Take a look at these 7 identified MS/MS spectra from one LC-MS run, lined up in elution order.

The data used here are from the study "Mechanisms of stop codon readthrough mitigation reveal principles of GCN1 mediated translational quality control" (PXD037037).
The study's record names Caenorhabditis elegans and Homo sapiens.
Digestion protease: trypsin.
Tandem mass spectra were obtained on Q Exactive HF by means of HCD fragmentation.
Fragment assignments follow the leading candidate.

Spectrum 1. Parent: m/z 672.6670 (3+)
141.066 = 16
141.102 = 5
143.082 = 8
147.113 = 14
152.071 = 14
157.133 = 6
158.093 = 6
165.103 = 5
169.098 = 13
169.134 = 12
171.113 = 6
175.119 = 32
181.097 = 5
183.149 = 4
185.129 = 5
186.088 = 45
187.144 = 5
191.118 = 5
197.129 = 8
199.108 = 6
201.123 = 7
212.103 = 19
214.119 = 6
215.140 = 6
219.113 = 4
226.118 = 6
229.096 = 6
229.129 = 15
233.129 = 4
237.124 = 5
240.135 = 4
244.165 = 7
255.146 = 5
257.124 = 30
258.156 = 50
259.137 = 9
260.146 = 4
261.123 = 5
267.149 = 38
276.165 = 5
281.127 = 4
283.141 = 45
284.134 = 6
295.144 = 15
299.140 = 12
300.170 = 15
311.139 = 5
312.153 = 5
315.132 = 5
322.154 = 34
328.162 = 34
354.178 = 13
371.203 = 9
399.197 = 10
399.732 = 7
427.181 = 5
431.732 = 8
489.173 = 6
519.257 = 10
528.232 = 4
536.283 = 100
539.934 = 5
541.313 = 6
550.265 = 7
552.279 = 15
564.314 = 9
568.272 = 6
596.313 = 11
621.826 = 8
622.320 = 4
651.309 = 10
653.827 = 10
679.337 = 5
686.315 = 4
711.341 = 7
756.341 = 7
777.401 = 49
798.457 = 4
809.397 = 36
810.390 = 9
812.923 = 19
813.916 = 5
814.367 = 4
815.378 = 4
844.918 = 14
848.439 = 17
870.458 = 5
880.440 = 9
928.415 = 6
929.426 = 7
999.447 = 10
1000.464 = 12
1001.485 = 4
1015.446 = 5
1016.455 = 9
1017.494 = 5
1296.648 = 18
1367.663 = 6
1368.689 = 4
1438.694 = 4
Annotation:
175.119 → y1 +R
322.154 → y2 +M(+15.99)
550.265 → y4 +LD
431.732 → y7(2+) +VGR
596.313 → y10(2+) +TID
653.827 → y11(2+) +D
711.341 → y12(2+) +D
809.397 → y14(2+) +PV
844.918 → y15(2+) +A
880.440 → y16(2+) +A
186.088 → b3 +GGA
257.124 → b4 +A
328.162 → b5 +A
399.197 → b6 +A
258.156 → y2-64
798.457 → y7-64
399.732 → y7-64(2+)
564.314 → y10-64(2+)
621.826 → y11-64(2+)
679.337 → y12-64(2+)
777.401 → y14-64(2+)
812.923 → y15-64(2+)
848.439 → y16-64(2+)
158.093 → a3
229.129 → a4
371.203 → a6
214.119 → AAA internal
240.135 → AAP internal
312.153 → PVD internal
427.181 → PVDD internal
528.232 → PVDDT internal
Peptide call: GGAAAAPVDDTIDVGRLDM(+15.99)R - secure, 99%

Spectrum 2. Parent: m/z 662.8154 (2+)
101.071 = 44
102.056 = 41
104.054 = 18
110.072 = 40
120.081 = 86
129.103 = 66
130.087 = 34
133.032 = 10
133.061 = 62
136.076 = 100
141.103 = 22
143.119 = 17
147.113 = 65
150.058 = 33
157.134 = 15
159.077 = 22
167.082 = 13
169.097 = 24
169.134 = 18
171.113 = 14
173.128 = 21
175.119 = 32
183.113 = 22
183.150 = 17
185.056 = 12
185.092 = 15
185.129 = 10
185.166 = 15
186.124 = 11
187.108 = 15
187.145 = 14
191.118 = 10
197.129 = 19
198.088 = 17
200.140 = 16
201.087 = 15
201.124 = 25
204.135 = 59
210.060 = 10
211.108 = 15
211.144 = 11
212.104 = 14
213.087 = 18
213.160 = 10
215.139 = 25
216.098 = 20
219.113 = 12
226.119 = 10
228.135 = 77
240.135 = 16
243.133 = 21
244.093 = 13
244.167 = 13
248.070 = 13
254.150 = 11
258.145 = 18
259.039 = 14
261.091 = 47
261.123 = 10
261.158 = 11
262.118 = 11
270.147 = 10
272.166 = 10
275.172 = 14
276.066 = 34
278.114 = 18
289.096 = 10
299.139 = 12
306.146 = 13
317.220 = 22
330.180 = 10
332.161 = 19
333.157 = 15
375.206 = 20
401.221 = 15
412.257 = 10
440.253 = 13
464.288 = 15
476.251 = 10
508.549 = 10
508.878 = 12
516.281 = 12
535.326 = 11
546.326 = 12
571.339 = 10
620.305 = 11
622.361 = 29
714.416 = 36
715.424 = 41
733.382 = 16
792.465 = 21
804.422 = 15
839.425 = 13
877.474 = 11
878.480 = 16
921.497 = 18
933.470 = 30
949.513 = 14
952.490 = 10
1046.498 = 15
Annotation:
147.113 → y1 +K
204.135 → y2 +G
317.220 → y3 +I
464.288 → y4 +F
535.326 → y5 +A
622.361 → y6 +S
792.465 → y8 +GI
276.066 → b2 +DC(+57.02)
129.103 → y1-18
130.087 → y1-17
186.124 → y2-18
187.108 → y2-17
516.281 → y10-18(2+)
248.070 → a2
240.135 → GIS-18 internal
258.145 → GIS internal
306.146 → SAF internal
101.071 → Imm-Q
102.056 → Imm-E
120.081 → Imm-F
Peptide call: DC(+57.02)QEGISAFIGK - secure, 99%
Probable second peptide in the scan: LNFAYPATGLQK (2+, m/z 661.86): b2 228.135, y2 275.172, b3 375.206, y5 546.326, y7 714.416, y8 877.474

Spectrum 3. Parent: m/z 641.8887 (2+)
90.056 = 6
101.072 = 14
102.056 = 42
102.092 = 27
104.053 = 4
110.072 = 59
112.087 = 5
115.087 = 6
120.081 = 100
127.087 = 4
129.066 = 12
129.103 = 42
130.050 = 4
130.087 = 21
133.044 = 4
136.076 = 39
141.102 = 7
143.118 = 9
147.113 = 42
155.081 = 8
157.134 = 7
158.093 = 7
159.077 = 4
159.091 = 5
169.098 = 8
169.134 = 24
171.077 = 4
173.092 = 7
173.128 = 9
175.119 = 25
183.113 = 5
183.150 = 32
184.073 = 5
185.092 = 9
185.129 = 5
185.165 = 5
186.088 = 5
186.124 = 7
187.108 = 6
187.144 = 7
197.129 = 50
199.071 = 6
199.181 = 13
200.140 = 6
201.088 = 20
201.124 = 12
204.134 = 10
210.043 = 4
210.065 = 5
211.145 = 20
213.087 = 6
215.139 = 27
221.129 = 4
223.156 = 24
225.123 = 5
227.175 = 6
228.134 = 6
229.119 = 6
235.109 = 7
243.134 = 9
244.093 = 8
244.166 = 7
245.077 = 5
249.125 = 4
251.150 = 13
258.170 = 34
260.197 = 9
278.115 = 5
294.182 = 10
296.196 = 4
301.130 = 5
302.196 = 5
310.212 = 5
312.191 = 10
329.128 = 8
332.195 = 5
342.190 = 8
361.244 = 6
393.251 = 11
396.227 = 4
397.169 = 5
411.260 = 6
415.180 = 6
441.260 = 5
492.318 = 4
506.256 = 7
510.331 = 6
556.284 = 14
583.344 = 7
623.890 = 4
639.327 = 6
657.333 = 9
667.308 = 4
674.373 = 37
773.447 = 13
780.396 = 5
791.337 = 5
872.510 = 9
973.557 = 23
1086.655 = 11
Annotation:
147.113 → y1 +K
260.197 → y2 +L
361.244 → y3 +T
674.373 → y6 +PSE
773.447 → y7 +V
872.510 → y8 +V
973.557 → y9 +T
197.129 → b2 +VP
310.212 → b3 +L
411.260 → b4 +T
510.331 → b5 +V
129.103 → y1-18
130.087 → y1-17
583.344 → y11-18(2+)
393.251 → b4-18
492.318 → b5-18
169.134 → a2
294.182 → PLT-18 internal
296.196 → VVP internal
312.191 → PLT internal
415.180 → PSET internal
102.056 → Imm-E
Peptide call: VPLTVVPSETLK - secure, 99%

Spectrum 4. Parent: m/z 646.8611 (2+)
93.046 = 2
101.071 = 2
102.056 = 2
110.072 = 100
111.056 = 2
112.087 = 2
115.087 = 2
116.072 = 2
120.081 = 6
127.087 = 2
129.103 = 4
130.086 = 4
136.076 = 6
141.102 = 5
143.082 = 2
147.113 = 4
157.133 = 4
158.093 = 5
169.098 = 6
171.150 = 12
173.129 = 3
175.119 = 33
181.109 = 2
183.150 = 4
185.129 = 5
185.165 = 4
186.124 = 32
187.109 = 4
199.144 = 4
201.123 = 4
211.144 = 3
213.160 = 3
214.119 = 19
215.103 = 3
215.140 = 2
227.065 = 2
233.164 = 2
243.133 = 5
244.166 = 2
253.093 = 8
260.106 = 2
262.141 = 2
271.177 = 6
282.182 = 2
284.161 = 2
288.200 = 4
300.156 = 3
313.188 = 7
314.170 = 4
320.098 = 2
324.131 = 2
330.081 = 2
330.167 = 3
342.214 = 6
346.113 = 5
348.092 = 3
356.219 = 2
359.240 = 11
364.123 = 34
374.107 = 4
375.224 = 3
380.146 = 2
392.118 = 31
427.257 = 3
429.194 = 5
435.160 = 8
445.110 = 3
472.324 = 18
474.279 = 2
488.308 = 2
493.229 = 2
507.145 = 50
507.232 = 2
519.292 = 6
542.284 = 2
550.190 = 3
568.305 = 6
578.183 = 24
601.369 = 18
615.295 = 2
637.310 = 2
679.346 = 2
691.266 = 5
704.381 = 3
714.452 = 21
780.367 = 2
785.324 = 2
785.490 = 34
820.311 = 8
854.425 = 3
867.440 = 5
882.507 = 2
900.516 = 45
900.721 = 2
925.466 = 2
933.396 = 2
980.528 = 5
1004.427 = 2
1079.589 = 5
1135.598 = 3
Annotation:
147.113 → y1 +K
262.141 → y2 +D
375.224 → y3 +L
488.308 → y4 +I
704.381 → y6 +SE
867.440 → y7 +Y
980.528 → y8 +L
1079.589 → y9 +V
214.119 → b2 +NV
313.188 → b3 +V
129.103 → y1-18
130.086 → y1-17
186.124 → a2
102.056 → Imm-E
136.076 → Imm-Y
Peptide call: NVVLYSEILDK - probable, 90%

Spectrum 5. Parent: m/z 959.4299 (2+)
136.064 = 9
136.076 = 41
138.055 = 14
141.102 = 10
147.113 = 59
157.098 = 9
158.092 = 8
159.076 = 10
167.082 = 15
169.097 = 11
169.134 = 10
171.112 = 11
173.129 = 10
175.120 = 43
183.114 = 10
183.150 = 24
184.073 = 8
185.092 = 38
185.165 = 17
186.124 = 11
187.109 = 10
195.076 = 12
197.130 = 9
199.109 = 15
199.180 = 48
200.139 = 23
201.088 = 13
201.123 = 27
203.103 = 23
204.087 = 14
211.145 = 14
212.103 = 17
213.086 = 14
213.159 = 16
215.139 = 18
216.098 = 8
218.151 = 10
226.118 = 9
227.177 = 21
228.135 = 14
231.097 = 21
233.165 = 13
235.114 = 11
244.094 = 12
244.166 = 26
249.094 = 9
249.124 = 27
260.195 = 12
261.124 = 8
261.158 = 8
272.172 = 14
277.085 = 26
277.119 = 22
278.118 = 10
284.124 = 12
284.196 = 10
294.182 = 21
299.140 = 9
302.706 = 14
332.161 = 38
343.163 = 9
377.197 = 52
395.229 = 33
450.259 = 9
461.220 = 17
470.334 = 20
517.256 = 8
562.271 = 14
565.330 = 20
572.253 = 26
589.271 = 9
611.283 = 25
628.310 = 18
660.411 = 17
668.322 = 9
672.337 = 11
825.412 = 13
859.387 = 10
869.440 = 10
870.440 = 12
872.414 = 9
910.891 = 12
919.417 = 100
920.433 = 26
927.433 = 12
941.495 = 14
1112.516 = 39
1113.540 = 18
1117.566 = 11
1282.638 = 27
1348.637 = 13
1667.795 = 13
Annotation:
147.113 → y1 +K
294.182 → y2 +F
395.229 → y3 +T
565.330 → y5 +AV
825.412 → y7 +ME
1112.516 → y10 +SAE
1282.638 → y12 +GL
231.097 → b2 +TE
213.086 → b2-18
203.103 → a2
927.433 → precursor-64(2+)
Peptide call: TEM(+15.99)EEGLSAEMEAVTFK - secure, 99%

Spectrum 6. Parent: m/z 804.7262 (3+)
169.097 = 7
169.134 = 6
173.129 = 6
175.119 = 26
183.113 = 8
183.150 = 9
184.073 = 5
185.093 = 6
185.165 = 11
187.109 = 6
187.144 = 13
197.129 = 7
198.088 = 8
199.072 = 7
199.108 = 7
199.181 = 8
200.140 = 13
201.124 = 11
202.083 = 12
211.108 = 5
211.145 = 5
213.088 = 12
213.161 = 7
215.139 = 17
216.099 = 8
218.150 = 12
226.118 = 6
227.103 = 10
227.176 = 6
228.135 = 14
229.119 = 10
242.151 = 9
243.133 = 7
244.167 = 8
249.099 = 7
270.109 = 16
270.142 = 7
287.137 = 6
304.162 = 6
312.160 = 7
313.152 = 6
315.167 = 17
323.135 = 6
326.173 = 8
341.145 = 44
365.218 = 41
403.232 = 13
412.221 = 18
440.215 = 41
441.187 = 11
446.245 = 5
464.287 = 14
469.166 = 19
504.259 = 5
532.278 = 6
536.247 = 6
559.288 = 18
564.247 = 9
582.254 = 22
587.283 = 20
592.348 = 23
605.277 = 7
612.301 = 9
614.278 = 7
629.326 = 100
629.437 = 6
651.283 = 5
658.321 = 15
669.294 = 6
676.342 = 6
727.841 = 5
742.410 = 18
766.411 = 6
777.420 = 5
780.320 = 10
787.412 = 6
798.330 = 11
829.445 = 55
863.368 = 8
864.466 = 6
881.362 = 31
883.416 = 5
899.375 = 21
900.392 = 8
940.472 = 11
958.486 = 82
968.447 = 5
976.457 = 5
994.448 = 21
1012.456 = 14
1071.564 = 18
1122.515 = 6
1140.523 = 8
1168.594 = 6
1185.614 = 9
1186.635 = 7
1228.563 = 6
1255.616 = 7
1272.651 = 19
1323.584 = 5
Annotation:
175.119 → y1 +R
304.162 → y2 +E
403.232 → y3 +V
532.278 → y4 +E
629.326 → y5 +P
315.167 → y5(2+)
742.410 → y6 +L
829.445 → y7 +S
958.486 → y8 +E
1071.564 → y9 +I
1185.614 → y10 +N
1272.651 → y11 +S
469.166 → b4
582.254 → b5 +I
669.294 → b6 +S
798.330 → b7 +E
899.375 → b8 +T
1012.456 → b9 +L
1140.523 → b10 +Q
614.278 → b11(2+) +S
727.841 → b13(2+) +NI
287.137 → y2-17
612.301 → y5-17
940.472 → y8-18
1168.594 → y10-17
1255.616 → y11-17
199.072 → b2-18
564.247 → b5-18
651.283 → b6-18
780.320 → b7-18
881.362 → b8-18
441.187 → b8-18(2+)
994.448 → b9-18
1122.515 → b10-18
605.277 → b11-18(2+)
1323.584 → b12-18
883.416 → b16-18(2+)
173.129 → IS-28 internal
183.113 → IS-18 internal
183.150 → LP-28 internal
184.073 → SN-18 internal
187.144 → TL-28 internal
197.129 → TL-18 internal
198.088 → QS-18 internal
199.108 → PE-28 internal
200.140 → NI-28 internal
201.124 → IS internal
202.083 → SN internal
211.145 → LP internal
215.139 → TL internal
216.099 → QS internal
227.103 → PE internal
228.135 → NI internal
229.119 → DI internal
242.151 → LQ internal
243.133 → IE internal
326.173 → PEV internal
Peptide call: ESHDISETLQSNIESLPEVER - secure, 99%

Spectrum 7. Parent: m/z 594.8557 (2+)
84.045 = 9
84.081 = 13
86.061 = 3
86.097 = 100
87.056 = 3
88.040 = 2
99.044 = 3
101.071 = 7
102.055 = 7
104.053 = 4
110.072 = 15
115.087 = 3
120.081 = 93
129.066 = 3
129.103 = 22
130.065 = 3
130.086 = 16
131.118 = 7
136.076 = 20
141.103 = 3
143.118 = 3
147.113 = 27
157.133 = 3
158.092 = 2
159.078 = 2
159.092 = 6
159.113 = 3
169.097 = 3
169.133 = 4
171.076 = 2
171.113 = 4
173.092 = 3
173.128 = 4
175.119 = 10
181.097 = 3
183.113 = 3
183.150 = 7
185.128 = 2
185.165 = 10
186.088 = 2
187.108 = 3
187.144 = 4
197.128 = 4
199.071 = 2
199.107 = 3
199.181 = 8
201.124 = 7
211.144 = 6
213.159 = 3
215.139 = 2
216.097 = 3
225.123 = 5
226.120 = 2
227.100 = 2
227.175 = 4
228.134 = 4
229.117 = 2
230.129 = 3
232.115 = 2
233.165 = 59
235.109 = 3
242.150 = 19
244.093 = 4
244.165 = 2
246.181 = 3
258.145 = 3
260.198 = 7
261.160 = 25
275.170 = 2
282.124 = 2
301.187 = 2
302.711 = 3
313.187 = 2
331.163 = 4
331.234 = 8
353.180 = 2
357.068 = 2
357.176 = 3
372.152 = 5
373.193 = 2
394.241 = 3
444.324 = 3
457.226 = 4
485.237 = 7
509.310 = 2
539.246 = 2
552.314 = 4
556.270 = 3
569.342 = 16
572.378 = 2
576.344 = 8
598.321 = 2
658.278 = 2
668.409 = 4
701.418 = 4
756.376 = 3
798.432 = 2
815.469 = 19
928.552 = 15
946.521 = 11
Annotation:
147.113 → y1 +K
260.198 → y2 +L
331.234 → y3 +A
444.324 → y4 +L
572.378 → y5 +Q
701.418 → y6 +E
815.469 → y7 +N
928.552 → y8 +L
261.160 → b2 +FL
129.103 → y1-18
130.086 → y1-17
798.432 → y7-17
233.165 → a2
157.133 → LA-28 internal
185.128 → LA internal
199.181 → LL-28 internal
216.097 → NE-28 internal
227.175 → LL internal
228.134 → LN internal
242.150 → QL internal
244.093 → NE internal
313.187 → QLA internal
357.176 → LNE internal
372.152 → NEQ internal
485.237 → LNEQ internal
84.045 → Imm-E-18
84.081 → Imm-K-17
86.097 → Imm-L/I
87.056 → Imm-N
101.071 → Imm-Q
102.055 → Imm-E
120.081 → Imm-F
Peptide call: FLLNEQLALK - secure, 99%